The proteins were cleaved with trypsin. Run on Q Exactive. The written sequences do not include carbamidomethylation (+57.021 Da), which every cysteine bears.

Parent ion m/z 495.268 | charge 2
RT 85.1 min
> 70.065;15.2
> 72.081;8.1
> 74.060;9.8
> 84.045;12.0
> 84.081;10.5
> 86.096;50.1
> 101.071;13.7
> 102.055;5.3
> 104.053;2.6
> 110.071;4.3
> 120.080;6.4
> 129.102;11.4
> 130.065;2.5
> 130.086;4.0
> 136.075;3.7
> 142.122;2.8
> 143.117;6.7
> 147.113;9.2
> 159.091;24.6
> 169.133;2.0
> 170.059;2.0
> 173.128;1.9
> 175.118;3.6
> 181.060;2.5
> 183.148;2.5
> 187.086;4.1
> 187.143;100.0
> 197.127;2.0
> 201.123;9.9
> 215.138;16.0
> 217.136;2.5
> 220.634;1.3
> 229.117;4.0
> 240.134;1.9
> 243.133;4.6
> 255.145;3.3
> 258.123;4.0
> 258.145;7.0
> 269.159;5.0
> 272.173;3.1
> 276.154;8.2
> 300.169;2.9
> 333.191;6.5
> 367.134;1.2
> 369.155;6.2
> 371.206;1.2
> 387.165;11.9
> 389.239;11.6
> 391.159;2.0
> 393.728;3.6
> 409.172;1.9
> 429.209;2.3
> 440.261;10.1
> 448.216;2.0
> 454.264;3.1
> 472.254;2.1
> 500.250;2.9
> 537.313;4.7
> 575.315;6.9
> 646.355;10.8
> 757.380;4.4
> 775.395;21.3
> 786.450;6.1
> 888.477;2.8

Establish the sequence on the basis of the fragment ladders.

Charge 2+ and m/z 495.268 put the neutral mass of the precursor at 988.521 Da.

y ladder, read from the C-terminal end, beginning with water plus a proton (19.018):
y1 147.113: +128.095 = K
y2 276.154: +129.041 = E
y3 389.239: +113.085 = L/I
y4 575.315: +186.076 = W
y5 646.355: +71.040 = A
y6 775.395: +129.040 = E
y7 888.477: +113.082 = L/I
Subtract the last y ion from the whole peptide (MH+): 101.05 = T

The matched peptide is TLEAWLEK, calculated mass 988.523 Da. Note that the steps do not separate L from I.

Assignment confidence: 99%
Identified fragments:
147.113 y1
276.154 y2
389.239 y3
575.315 y4
646.355 y5
775.395 y6
888.477 y7
215.138 b2
129.102 y1-H2O
130.086 y1-NH3
258.145 y2-H2O
757.380 y6-H2O
197.127 b2-H2O
74.060 a1
187.143 a2
243.133 internal LE
258.123 internal AW
272.173 internal WL-CO
300.169 internal WL
369.155 internal EAW-H2O
371.206 internal AWL
387.165 internal EAW
429.209 internal WLE
500.250 internal LEAW
84.045 imm E-H2O
84.081 imm K-NH3
86.096 imm L/I
102.055 imm E
159.091 imm W